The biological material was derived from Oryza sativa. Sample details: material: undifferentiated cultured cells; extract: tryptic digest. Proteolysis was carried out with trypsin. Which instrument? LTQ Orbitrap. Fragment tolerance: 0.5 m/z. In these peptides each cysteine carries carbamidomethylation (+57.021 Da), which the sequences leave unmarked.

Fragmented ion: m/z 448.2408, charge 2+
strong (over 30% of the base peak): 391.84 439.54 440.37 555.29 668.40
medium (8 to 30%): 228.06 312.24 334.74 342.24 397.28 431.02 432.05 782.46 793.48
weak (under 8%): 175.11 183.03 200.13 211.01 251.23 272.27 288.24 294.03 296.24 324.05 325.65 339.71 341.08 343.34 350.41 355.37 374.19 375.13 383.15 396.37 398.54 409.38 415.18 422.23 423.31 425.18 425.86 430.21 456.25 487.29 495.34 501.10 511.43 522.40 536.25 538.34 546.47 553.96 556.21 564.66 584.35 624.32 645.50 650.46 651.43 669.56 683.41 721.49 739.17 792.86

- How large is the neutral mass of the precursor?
  Subtract 1.00728 from the m/z and multiply the result by 2: 894.467 Da.

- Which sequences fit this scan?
  INIDQHR (confidence 0.99)

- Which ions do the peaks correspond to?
  175.11 (y1); 200.13 (a2); 211.01 (b2-NH3); 228.06 (b2); 312.24 (y2); 334.74 (y5^2); 391.84 (y6^2); 422.23 (y3-H2O); 439.54 (precursor-H2O^2); 555.29 (y4); 556.21 (y4+i); 584.35 (b5); 650.46 (y5-H2O); 668.40 (y5); 669.56 (y5+i); 721.49 (b6); 782.46 (y6)